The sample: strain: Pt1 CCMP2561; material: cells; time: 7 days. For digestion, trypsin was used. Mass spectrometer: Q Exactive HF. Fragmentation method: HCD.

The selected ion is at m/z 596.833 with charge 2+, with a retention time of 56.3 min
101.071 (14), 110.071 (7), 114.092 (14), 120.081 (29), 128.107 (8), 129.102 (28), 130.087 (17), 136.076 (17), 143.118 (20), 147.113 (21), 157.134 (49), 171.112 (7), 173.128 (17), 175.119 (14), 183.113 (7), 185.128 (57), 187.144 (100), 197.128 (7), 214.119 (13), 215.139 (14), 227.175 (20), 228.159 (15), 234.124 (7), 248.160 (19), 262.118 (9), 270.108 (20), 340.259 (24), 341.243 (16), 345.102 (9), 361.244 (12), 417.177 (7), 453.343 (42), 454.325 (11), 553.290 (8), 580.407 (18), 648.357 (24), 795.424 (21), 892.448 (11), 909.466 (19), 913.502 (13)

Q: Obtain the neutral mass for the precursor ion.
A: Neutral mass = 2 × (m/z − 1.00728) = 1191.651 Da.

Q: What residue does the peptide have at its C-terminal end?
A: Lysine (K)

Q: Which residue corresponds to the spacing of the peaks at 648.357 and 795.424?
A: Observed 147.067, residue mass 147.068, matched to phenylalanine (F).

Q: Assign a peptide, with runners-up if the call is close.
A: LAVNFGTEITK, probability 0.99

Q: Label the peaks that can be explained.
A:
m/z 120.081: imm(F)
m/z 129.102: y1-H2O
m/z 130.087: y1-NH3
m/z 147.113: y1
m/z 157.134: a2
m/z 185.128: b2
m/z 248.160: y2
m/z 361.244: y3
m/z 648.357: y6
m/z 795.424: y7
m/z 892.448: y8-NH3
m/z 909.466: y8

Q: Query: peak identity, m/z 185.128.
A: What appears at m/z 185.128 is b2, namely the first 2 residues (LA), charge 1+.

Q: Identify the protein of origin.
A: Transaldolase (PTTT1_LOCUS7228, A0A8J9X1Q8), residues 3 to 13.

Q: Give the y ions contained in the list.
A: y1, y2, y3, y6, y7 and y8.

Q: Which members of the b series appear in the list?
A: b2.